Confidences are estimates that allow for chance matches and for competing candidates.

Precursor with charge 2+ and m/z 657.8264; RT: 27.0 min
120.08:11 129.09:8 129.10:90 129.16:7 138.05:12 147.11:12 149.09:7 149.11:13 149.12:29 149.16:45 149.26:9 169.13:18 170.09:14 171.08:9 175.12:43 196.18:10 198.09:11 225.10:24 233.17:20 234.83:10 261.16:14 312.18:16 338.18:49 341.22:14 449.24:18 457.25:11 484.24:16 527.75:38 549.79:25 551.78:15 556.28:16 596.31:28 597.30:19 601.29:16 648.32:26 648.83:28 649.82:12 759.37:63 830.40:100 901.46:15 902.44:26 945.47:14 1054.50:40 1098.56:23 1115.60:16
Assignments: [(175.12, "y1+ +R"), (312.18, "y2+ +H"), (449.24, "y3+ +H"), (596.31, "y4+ +F"), (759.37, "y5+ +Y"), (830.40, "y6+ +A"), (484.24, "y7++ +H"), (1054.50, "y8+ +S"), (527.75, "y8++"), (601.29, "y9++ +F"), (261.16, "b2+ +IF"), (556.28, "b5+ +SHA"), (233.17, "a2+"), (648.83, "parent-H2O++"), (225.10, "int. SH"), (120.08, "imm F")]
Candidates: {"IFSHAYFHHR": 0.99}
PTMs: none
Calculated monoisotopic mass: 1313.6418 Da
Intensity explained: 46%
Cleavages seen: 9 of 9
Species: Homo sapiens
Measured neutral mass: 1313.638 Da

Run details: This sample is of Homo sapiens origin. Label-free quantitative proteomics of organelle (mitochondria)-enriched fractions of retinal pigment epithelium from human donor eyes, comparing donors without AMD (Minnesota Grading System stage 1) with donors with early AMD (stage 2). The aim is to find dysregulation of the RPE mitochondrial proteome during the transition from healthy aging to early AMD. Recorded for this sample: material: retinal pigment epithelium, organelle-enriched fraction; clinical group: early AMD (Minnesota Grading System stage 2). Protease for the digest: trypsin. Spectrometer: Orbitrap Fusion Lumos.